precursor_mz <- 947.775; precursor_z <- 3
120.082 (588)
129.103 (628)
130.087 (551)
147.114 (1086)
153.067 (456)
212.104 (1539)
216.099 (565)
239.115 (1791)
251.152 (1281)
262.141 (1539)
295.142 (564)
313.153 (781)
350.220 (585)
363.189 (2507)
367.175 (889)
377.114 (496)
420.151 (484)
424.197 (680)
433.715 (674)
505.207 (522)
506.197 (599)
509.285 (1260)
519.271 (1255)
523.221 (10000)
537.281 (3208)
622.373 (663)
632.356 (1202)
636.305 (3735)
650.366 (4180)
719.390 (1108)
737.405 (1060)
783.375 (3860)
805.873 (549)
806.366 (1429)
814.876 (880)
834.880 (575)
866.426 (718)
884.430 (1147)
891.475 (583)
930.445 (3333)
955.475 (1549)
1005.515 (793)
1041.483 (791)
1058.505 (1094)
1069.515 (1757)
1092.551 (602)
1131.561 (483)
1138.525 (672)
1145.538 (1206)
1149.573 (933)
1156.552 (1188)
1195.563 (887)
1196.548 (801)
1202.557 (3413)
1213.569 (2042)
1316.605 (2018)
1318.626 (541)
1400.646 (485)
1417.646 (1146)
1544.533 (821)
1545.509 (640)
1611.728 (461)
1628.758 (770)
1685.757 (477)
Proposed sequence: HTGAGILSM(ox)ANSGPNTNGSQFFIC(cam)TDK
Assignment confidence: confident
Chemical formula: C119H185N35O42S2
Theoretical neutral mass: 2840.2858 Da
Intensity explained: 92%
Bonds covered: 23 of 26
From protein: Peptidyl-prolyl cis-trans isomerase CYP18-4 (CYP18-4, Q42406)
Taxon: Arabidopsis thaliana
Observed mass: 2840.303 Da
Residues whose order the peaks leave open: H1-T2, G3-A4, P14-N15
Peak labels:
120.082 (588) imm(F)
129.103 (628) y(1)-H2O
130.087 (551) y(1)-NH3
147.114 (1086) y(1)
153.067 (456) unknown
212.104 (1539) internal PN
216.099 (565) internal NT
239.115 (1791) b(2)
251.152 (1281) unknown
262.141 (1539) y(2)
295.142 (564) internal PNT-H2O
313.153 (781) internal PNT
350.220 (585) unknown
363.189 (2507) y(3)
367.175 (889) b(4)
377.114 (496) internal C(cam)TD
420.151 (484) unknown
424.197 (680) b(5)
433.715 (674) b(9)-H2O(2+)
505.207 (522) y(4)-H2O
506.197 (599) y(4)-NH3
509.285 (1260) a(6)
519.271 (1255) b(6)-H2O
523.221 (10000) y(4)
537.281 (3208) b(6)
622.373 (663) a(7)
632.356 (1202) b(7)-H2O
636.305 (3735) y(5)
650.366 (4180) b(7)
719.390 (1108) b(8)-H2O
737.405 (1060) b(8)
783.375 (3860) y(6)
805.873 (549) y(14)-H2O(2+)
806.366 (1429) y(14)-NH3(2+)
814.876 (880) y(14)(2+)
834.880 (575) y(15)-NH3(2+)
866.426 (718) b(9)-H2O
884.430 (1147) b(9)
891.475 (583) b(10)-CH4SO
930.445 (3333) y(7)
955.475 (1549) b(10)
1005.515 (793) b(11)-CH4SO
1041.483 (791) y(8)-NH3
1058.505 (1094) y(8)
1069.515 (1757) b(11)
1092.551 (602) b(12)-CH4SO
1131.561 (483) unknown
1138.525 (672) unknown
1145.538 (1206) y(9)
1149.573 (933) b(13)-CH4SO
1156.552 (1188) b(12)
1195.563 (887) b(13)-H2O
1196.548 (801) b(13)-NH3
1202.557 (3413) y(10)
1213.569 (2042) b(13)
1316.605 (2018) y(11)
1318.626 (541) unknown
1400.646 (485) unknown
1417.646 (1146) y(12)
1544.533 (821) unknown
1545.509 (640) unknown
1611.728 (461) y(14)-NH3
1628.758 (770) y(14)
1685.757 (477) y(15)

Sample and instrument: Biological source: Arabidopsis thaliana. Experimental condition: strain: Col-0; genotype: wild type; material: seedlings (cotyledons); treatment: lincomycin; time: 6 days after sowing; extract: soluble protein fraction. Protein cleavage by trypsin. The mass spectrometer was Q Exactive.